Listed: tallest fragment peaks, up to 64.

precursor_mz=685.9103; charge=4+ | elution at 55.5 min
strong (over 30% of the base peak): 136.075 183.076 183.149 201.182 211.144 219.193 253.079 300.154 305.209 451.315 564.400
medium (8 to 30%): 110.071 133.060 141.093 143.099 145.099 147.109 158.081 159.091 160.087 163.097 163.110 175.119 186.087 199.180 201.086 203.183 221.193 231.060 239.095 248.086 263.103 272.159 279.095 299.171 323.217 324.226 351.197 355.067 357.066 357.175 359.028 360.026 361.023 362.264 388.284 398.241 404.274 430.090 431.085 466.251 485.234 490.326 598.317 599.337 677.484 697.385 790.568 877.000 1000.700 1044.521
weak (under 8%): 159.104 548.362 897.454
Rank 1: [Acetyl]-SAVGQLVFDEYGK[iTRAQ8plex]PIIILK[iTRAQ8plex]
Certainty: 99%
Share of listed intensity explained: 44% | Backbone bonds with an ion: 11 of 18 | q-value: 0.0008 | Species: Penaeus vannamei | Neutral mass: 2739.612 Da | Order not fixed by the main ion series: S1-A2, F8-K13, P14-I15
What each peak is:
m/z 136.08: imm. Y
m/z 183.08: b2-18
m/z 201.09: b2
m/z 272.16: a3
m/z 299.17: internal GQL
m/z 300.15: b3
m/z 305.21: intact tag
m/z 324.23: internal PII
m/z 357.18: b4
m/z 398.24: internal VGQL
m/z 451.32: y1
m/z 485.23: b5
m/z 564.40: y2
m/z 598.32: b6
m/z 677.48: y3
m/z 697.39: b7
m/z 790.57: y4
m/z 1000.70: y6

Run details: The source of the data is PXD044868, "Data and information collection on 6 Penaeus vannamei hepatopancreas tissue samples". Species sampled: Penaeus vannamei. Conditions of this sample: material: hepatopancreas; treatment: white spot syndrome virus infection; time: 12 h post infection. For digestion, trypsin was used. Measurements were performed with Q Exactive HF as the instrument.